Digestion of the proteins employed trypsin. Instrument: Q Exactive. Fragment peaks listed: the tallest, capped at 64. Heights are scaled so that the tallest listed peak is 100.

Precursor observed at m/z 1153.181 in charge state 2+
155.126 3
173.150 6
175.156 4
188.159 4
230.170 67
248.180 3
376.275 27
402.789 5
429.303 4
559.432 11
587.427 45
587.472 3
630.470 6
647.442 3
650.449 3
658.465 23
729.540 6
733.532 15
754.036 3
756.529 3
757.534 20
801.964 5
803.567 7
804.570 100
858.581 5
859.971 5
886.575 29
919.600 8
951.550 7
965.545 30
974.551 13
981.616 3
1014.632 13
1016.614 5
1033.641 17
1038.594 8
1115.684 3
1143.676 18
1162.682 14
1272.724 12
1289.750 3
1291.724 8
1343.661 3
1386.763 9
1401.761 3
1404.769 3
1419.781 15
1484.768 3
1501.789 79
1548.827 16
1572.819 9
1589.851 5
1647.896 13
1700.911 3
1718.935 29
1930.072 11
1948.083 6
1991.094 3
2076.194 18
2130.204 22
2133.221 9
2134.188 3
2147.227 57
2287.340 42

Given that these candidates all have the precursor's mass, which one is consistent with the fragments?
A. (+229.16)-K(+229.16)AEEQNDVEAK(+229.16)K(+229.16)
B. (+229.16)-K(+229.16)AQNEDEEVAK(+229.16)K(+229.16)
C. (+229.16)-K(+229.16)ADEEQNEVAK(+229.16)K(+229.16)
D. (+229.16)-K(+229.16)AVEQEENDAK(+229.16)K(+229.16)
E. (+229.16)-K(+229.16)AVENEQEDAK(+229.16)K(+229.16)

Selected: D, (+229.16)-K(+229.16)AVEQEENDAK(+229.16)K(+229.16).

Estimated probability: 0.99
Peak labels:
  230.17 tag ion
  376.28 y1+
  429.30 int. AK(+229.16)
  559.43 a1+
  587.43 b1+
  630.47 a2+
  658.47 b2+
  729.54 a3+
  733.53 y2+
  757.53 b3+
  804.57 y3+
  858.58 a4+
  859.97 y11++
  886.58 b4+
  919.60 y4+
  965.55 b11++
  1014.63 b5+
  1016.61 y5-NH3+
  1033.64 y5+
  1115.68 a6+
  1143.68 b6+
  1162.68 y6+
  1272.72 b7+
  1291.72 y7+
  1386.76 b8+
  1401.76 y8-H2O+
  1419.78 y8+
  1484.77 b9-NH3+
  1501.79 b9+
  1548.83 y9+
  1572.82 b10+
  1647.90 y10+
  1700.91 y11-H2O+
  1718.94 y11+
  1930.07 b11+